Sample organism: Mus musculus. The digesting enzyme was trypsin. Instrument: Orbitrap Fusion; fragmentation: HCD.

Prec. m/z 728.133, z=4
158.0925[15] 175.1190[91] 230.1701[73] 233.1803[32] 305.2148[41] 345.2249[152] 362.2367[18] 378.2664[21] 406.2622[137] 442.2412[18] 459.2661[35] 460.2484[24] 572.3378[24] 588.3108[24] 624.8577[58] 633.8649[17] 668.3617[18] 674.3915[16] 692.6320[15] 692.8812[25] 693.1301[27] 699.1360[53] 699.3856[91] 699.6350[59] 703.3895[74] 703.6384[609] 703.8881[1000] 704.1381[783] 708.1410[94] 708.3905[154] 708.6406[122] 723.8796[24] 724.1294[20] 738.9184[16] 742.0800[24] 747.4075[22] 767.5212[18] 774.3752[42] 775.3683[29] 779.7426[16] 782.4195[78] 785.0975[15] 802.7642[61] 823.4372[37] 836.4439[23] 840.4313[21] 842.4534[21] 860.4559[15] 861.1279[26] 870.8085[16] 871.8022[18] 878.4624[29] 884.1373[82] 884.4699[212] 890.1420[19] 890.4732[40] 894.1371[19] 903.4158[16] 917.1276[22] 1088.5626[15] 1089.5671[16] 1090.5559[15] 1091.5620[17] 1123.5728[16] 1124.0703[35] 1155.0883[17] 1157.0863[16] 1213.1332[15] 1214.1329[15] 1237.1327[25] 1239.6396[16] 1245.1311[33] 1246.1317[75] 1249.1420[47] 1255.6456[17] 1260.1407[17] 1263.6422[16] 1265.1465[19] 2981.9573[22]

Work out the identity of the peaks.
* 175.1190 = y1 +R
* 345.2249 = y3 +GL
* 459.2661 = y4 +N
* 588.3108 = y5 +E
* 774.3752 = y7 +GE
* 903.4158 = y8 +E
* 668.3617 = y9++ +K[TMTpro]
* 782.4195 = y11++ +VE
* 747.4075 = y14+++ +K[TMTpro]ED
* 406.2622 = b1 +[TMTpro]-T
* 158.0925 = y1-NH3
* 442.2412 = y4-NH3
* 572.3378 = b3-H3PO4
* 624.8577 = b6-H3PO4++
* 674.3915 = b7-H3PO4++
* 738.9184 = b8-H3PO4++
* 1088.5626 = b11-NH3++
* 378.2664 = a1
* 703.6384 = prec-H3PO4++++
* 723.8796 = prec-NH3++++
* 305.2148 = intact tag
* 703.8881 = prec-H3PO4++++ M+1
* 704.1381 = prec-H3PO4++++ M+2
* 724.1294 = prec-NH3++++ M+1

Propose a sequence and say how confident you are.
#1 [TMTpro]-TPS[Phospho]K[TMTpro]EDVEK[TMTpro]EGEENGLR | 0.98

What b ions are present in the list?
b1.

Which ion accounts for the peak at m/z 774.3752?
At m/z 774.3752: y7, corresponding to the last 7 residues (GEENGLR), charge 1+.

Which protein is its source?
R3H domain-containing protein 2 (R3hdm2, Q80TM6), residues 35 to 51.

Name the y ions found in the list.
y1, y3, y4, y5, y7, y8, y9, y11 and y14.